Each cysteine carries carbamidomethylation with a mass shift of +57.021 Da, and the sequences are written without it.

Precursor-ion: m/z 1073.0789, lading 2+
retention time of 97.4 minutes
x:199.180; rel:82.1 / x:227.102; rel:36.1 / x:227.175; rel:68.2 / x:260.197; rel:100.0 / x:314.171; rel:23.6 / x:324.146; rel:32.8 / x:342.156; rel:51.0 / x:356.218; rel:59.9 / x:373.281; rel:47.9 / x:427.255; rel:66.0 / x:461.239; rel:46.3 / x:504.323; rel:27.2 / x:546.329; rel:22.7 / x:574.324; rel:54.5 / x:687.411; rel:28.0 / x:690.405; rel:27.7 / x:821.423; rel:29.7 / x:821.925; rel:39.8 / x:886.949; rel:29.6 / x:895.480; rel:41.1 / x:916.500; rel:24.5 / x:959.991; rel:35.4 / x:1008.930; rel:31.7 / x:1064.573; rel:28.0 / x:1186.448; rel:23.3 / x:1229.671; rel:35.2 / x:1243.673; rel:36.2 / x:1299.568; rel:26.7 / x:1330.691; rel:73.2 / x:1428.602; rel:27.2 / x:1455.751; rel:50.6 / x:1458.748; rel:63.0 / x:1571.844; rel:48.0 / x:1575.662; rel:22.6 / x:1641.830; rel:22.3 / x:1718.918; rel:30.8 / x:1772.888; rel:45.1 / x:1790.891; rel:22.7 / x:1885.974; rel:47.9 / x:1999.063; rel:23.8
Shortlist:
* IIEAFLQSGNRPEWMILK (confident, 99%)
PTMs: none
Theoretical neutral mass: 2144.1452 Da
Intensity explained: 85%
Protein match: DNA-directed RNA polymerase subunit beta' (rpoC, A0A3G8M113)
Precursor neutral mass: 2144.143 Da
Peak labels:
260.197,y2
373.281,y3
504.323,y4
690.405,y5
916.500,y7
1243.673,y10
1330.691,y11
1458.748,y12
1571.844,y13
1718.918,y14
895.480,y15^2
959.991,y16^2
227.175,b2
356.218,b3
427.255,b4
574.324,b5
687.411,b6
1229.671,b11
1455.751,b13
1641.830,b14
821.423,b14^2
1772.888,b15
886.949,b15^2
1885.974,b16
1999.063,b17
199.180,a2
546.329,a5
1064.573,prec-17^2
227.102,internal-PE
314.171,internal-IEA
461.239,internal-IEAF
821.925,b14^2 13C

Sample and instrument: Species sampled: Methylocystis hydrogenophila. Sample details: strain: SC2; material: cells. Protein digestion was performed with trypsin. The instrument was Q Exactive.